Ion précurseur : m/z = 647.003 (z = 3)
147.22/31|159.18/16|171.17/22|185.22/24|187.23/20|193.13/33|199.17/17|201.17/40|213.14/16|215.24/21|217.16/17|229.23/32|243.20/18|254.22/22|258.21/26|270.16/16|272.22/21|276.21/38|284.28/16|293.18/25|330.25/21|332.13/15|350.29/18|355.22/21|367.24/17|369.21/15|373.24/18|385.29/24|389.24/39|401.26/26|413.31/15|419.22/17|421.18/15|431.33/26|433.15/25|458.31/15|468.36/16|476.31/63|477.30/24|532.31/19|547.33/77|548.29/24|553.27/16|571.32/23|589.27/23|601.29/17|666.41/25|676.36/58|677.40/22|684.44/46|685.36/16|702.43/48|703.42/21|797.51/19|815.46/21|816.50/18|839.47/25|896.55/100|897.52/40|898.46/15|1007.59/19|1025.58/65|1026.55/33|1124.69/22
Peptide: LGITTSEIVEGYEASLEK (firm)
Mods: none; Formula: C85H139N19O32; Intensity explained: 54%; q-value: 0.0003; Protein match: T-complex protein 1 subunit theta (551436, A0A7M7RAP2); Protein positions: 121-138; Organism: Apis mellifera; Observed mass: 1937.987 Da
Ions assigned:
ion	m/z
y8	896.55
y5	547.33
y9	1025.58
y4	476.31
y6	676.36
b7	702.43
y8 M+1	897.52
y3	389.24
y2	276.21
y9 M+1	1026.55
b4^2	193.13
y1	147.22
y2-H2O	258.21
y7	839.47
b4	385.29
y5 M+1	548.29
y4 M+1	477.30
y10	1124.69
y6 M+1	677.40
b2	171.17
b7 M+1	703.42
b8	815.46
b8-H2O	797.51
b4-H2O	367.24
b3	284.28
b5-H2O	468.36

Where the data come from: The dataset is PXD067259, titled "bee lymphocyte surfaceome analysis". The origin of the sample is Apis mellifera. Experimental condition: material: hemocytes; extract: cell-surface tryptic shaving peptides. Proteins were cut into peptides with trypsin. Mass spectrometer Orbitrap Exploris 240, fragmentation HCD. The fragment scans are low resolution (about ±0.5 m/z).